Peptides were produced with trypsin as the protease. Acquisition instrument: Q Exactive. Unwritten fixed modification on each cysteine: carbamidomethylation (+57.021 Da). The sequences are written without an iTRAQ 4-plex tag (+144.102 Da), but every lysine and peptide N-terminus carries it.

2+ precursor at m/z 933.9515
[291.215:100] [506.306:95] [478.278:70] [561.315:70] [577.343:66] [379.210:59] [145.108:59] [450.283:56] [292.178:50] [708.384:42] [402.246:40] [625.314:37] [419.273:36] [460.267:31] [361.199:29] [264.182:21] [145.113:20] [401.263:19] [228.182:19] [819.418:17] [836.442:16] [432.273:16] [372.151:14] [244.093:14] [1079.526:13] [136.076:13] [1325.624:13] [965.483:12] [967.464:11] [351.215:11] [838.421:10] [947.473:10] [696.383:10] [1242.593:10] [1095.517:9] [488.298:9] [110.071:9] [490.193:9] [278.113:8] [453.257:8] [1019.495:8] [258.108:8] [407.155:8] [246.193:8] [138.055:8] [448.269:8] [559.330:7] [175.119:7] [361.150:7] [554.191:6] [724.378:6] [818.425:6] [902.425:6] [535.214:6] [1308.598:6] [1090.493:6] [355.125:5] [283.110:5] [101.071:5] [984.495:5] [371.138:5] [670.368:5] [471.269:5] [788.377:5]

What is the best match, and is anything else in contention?
FSVM[+15.9949]YNEQMASQK
Confidence in the match: confident, 99%

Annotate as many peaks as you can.
291.215,y(1)
419.273,y(2)
506.306,y(3)
577.343,y(4)
708.384,y(5)
836.442,y(6)
965.483,y(7)
1079.526,y(8)
1242.593,y(9)
292.178,b(1)
379.210,b(2)
478.278,b(3)
625.314,b(4)
788.377,b(5)
902.425,b(6)
401.263,y(2)-H2O
402.246,y(2)-NH3
488.298,y(3)-H2O
559.330,y(4)-H2O
818.425,y(6)-H2O
819.418,y(6)-NH3
947.473,y(7)-H2O
1325.624,y(10)-CH4SO
361.199,b(2)-H2O
460.267,b(3)-H2O
561.315,b(4)-CH4SO
724.378,b(5)-CH4SO
838.421,b(6)-CH4SO
967.464,b(7)-CH4SO
1095.517,b(8)-CH4SO
264.182,a(1)
351.215,a(2)
450.283,a(3)
244.093,NE internal
258.108,EQ internal
278.113,YN internal
372.151,NEQ internal
407.155,YNE internal
535.214,YNEQ internal
554.191,M[+15.9949]YNE internal
101.071,imm. Q
136.076,imm. Y
145.108,cleaved tag

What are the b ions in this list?
b1, b2, b3, b4, b5 and b6.

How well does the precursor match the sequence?
By calculation the m/z is 933.9520, which means an error of -0.6 ppm.

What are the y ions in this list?
y1, y2, y3, y4, y5, y6, y7, y8 and y9.